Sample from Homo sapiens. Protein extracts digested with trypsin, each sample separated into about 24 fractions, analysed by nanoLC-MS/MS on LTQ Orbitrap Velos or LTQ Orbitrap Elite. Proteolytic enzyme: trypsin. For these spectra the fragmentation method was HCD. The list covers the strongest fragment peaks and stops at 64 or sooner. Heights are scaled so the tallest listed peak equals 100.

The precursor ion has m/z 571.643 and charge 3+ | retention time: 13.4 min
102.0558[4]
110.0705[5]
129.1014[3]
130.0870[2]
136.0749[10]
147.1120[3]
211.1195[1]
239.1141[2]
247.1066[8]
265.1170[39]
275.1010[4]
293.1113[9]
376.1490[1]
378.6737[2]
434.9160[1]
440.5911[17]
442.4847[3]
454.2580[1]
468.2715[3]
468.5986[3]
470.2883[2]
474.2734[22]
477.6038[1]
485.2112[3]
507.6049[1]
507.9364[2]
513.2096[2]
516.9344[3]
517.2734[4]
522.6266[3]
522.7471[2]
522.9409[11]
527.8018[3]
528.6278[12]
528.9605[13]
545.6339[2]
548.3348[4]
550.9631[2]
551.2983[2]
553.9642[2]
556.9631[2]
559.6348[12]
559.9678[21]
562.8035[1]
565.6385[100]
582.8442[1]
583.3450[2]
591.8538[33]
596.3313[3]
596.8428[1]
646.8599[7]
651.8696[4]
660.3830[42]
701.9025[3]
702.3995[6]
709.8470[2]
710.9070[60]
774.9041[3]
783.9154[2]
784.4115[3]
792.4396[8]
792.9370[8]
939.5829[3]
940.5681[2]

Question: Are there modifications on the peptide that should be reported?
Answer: No modifications to list.

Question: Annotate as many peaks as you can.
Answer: parent-H2O³⁺ 565.64; y12²⁺ 710.91; y11²⁺ 660.38; a2 265.12; y10²⁺ 591.85; y12³⁺ 474.27; y11³⁺ 440.59; y13³⁺+i 528.96; y13³⁺ 528.63; imm(Y) 136.07; b2 293.11; y13²⁺+i 792.94; y13²⁺ 792.44; y12-NH3²⁺ 702.40; imm(H) 110.07; a1 102.06; y11-NH3²⁺ 651.87; b2-H2O 275.10; y9²⁺ 548.33; y1-H2O 129.10; y12-H2O²⁺ 701.90; y1 147.11; b13-H2O²⁺ 774.90; y8²⁺ 470.29; y10-NH3²⁺ 583.35; b4-H2O 513.21; y1-NH3 130.09; b6-H2O²⁺ 378.67; int(TH) 239.11; b3-H2O 376.15; int(TH-CO) 211.12; y10-H2O²⁺ 582.84

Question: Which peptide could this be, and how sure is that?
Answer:
* EYTHSRPQAQRVIK, probability 99%